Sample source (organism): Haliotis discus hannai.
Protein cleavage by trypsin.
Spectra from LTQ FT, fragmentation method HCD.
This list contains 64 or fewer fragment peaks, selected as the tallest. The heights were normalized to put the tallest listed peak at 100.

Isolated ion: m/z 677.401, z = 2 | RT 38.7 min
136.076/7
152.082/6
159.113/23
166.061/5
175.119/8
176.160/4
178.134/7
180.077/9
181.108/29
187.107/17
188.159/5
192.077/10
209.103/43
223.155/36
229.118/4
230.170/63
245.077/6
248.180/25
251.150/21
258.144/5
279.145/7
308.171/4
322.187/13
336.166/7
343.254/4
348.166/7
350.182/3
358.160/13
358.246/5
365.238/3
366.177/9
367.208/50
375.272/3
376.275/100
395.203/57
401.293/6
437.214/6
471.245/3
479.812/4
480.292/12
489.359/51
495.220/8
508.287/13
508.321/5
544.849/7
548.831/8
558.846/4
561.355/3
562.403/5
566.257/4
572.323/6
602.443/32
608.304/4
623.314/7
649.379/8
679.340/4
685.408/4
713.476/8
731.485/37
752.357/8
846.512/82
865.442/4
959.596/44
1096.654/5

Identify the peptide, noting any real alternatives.
SVAHIDELIK[TMT6plex] - firm, 99%

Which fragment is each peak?
376.275 y1, 846.512 y5, 230.170 intact tag, 395.203 b4, 489.359 y2, 367.208 a4, 959.596 y6, 209.103 int. AH, 731.485 y4, 223.155 int. HI-CO, 602.443 y3, 181.108 int. AH-CO, 159.113 a2, 251.150 int. HI, 187.107 b2, 358.160 int. IDE, 508.287 b5, 322.187 int. AHI, 480.292 a5, 366.177 int. HID, 752.357 b7, 713.476 y4-H2O, 495.220 int. HIDE, 548.831 y7++, 623.314 b6, 245.077 int. DE, 437.214 int. AHID, 1096.654 y7, 258.144 b3, 865.442 b8, 229.118 int. ID, 308.171 int. VAH, 471.245 int. IDEL

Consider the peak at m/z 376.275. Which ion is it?
m/z: 376.275 | Ion: y1 | Description: the last residue (K), charge 1+

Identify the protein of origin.
Hemocyanin type 1 (A0A7R6RYX0), residues 1975 to 1984.

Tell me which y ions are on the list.
y1, y2, y3, y4, y5, y6 and y7.

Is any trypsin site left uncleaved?
There are none.